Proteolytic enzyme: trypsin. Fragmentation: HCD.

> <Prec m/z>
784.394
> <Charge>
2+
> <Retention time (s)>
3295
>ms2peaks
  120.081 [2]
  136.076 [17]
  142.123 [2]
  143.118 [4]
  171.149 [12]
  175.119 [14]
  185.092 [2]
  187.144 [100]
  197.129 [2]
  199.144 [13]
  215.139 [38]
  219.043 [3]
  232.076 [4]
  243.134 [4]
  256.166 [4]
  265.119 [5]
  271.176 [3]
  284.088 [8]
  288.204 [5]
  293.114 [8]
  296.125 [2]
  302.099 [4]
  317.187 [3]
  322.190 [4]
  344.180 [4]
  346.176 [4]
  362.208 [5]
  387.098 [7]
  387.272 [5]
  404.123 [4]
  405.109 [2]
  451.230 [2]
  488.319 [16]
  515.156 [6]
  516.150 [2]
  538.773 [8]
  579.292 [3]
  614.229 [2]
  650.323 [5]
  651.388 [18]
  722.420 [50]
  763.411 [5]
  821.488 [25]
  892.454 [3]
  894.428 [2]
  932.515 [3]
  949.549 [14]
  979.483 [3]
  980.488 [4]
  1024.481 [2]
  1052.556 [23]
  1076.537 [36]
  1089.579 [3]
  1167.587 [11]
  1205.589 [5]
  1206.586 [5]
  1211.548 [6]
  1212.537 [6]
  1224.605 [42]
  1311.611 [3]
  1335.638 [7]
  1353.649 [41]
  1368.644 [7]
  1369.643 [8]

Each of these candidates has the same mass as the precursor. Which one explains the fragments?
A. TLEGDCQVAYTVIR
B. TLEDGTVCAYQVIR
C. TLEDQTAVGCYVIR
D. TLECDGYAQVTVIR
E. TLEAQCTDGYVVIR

Candidate A, TLEGDCQVAYTVIR. Per candidate, the matched b and y ions number 14 for A, 8 for B, 7 for C, 9 for D and 7 for E.

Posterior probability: 99%
Peak annotations: 136.076 imm. Y | 175.119 y1 | 187.144 a2 | 197.129 b2-H2O | 215.139 b2 | 219.043 internal-DC | 232.076 internal-CQ | 243.134 internal-LE | 265.119 internal-YT | 271.176 y2-NH3 | 284.088 internal-EGD-H2O | 288.204 y2 | 302.099 internal-EGD | 344.180 b3 | 387.272 y3 | 404.123 internal-GDCQ | 405.109 internal-EGDC | 488.319 y4 | 651.388 y5 | 722.420 y6 | 821.488 y7 | 932.515 y8-NH3 | 949.549 y8 | 1052.556 y9 | 1167.587 y10 | 1206.586 y11-H2O | 1224.605 y11 | 1335.638 y12-H2O | 1353.649 y12